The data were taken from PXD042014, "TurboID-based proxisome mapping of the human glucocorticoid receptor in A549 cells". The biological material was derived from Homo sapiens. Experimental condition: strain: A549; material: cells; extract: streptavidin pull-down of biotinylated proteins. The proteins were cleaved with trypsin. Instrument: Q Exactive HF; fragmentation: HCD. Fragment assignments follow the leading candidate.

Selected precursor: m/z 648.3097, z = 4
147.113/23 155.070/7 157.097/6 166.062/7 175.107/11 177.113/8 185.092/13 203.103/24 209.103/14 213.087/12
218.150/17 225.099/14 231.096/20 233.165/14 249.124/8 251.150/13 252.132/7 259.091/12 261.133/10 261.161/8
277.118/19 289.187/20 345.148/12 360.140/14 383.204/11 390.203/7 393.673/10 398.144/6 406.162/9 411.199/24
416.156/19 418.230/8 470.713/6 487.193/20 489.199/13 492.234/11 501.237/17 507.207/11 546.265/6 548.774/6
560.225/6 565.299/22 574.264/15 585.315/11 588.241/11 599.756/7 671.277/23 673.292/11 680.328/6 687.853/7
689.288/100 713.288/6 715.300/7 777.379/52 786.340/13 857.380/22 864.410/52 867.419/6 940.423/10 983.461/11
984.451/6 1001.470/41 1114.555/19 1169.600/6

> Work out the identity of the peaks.
689.288 = b6; 864.410 = y8; 777.379 = y7; 1001.470 = y9; 203.103 = b2; 411.199 = b4; 671.277 = b6-H2O; 147.113 = y1; 857.380 = b8; 565.299 = y5; 487.193 = int AHYD; 231.096 = int TE; 289.187 = y3; 416.156 = int HYD; 1114.555 = y10; 277.118 = int EF; 501.237 = y9^2; 218.150 = y2; 574.264 = b5; 209.103 = int AH; 360.140 = int TEE; 233.165 = int FI-CO; 225.099 = int HS; 489.199 = int PDFE; 251.150 = int IH; 786.340 = b7; 185.092 = b2-H2O; 259.091 = int EE; 345.148 = b6^2; 213.087 = int DP; 983.461 = y9-H2O; 492.234 = y9-H2O^2; 507.207 = int TEEF; 673.292 = b12-H2O^2; 175.107 = a2; 383.204 = a4; 940.423 = b9-H2O; 393.673 = b7^2; 406.162 = int EEF; 249.124 = int EF-CO; 261.161 = int FI; 418.230 = y4; 599.756 = b11-H2O^2; 687.853 = y12^2; 390.203 = int EFI; 546.265 = a5; 548.774 = y10-H2O^2; 867.419 = y15^2; 680.328 = y6; 470.713 = b9-H2O^2; 984.451 = y9-NH3

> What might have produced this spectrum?
TTAHYDPATEEFIIHSPDFEAAK (confidence 99%)

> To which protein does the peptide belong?
Peroxisomal acyl-coenzyme A oxidase 3 (ACOX3, O15254), residues 172 to 194.

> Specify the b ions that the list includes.
b2, b4, b5, b6, b7 and b8.